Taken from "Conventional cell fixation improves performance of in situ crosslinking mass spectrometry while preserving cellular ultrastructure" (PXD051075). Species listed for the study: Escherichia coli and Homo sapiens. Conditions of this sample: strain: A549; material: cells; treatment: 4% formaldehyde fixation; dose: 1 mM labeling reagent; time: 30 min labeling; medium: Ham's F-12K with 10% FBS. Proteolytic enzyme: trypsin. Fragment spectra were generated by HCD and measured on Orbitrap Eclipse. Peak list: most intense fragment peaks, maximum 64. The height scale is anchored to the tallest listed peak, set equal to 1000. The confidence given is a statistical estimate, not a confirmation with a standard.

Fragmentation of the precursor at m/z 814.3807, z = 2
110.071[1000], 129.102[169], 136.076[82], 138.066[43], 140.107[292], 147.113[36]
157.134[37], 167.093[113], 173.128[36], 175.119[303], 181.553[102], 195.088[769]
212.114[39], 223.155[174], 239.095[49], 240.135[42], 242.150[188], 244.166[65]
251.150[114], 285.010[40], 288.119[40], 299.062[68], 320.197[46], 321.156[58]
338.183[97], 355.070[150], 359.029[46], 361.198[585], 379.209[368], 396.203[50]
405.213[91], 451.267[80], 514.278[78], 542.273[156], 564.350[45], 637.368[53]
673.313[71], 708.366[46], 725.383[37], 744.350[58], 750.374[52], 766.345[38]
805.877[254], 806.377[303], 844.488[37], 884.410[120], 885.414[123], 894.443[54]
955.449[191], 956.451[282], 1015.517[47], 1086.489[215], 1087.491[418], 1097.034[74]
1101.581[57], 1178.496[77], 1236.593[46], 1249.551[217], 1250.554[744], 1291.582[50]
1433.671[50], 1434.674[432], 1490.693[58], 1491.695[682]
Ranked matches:
1. HGK(prop)YMAC(cam)C(cam)LLYR - strong, 90%
Modified residues: propionylation on K3, carbamidomethylation on C7 and carbamidomethylation on C8 | Formula: C71H110N20O18S3 | Theoretical neutral mass: 1626.7469 Da | Mass error: -0.0 ppm | Observed mass: 1626.747 Da
Fragment annotation: immonium H at 110.071, immonium Y at 136.076, a2 at 167.093, y1 at 175.119, b2 at 195.088, int(GK(prop)) at 242.150, y2-NH3 at 321.156, y2 at 338.183, b3-H2O at 361.198, b3 at 379.209, int(GK(prop)Y) at 405.213, y3 at 451.267, a4 at 514.278, b4 at 542.273, y4 at 564.350, b5 at 673.313, b6 at 744.350, y6 at 884.410, y6 iso1 at 885.414, y7 at 955.449, y8 at 1086.489, y9 at 1249.551, y10 at 1433.671, y11 at 1490.693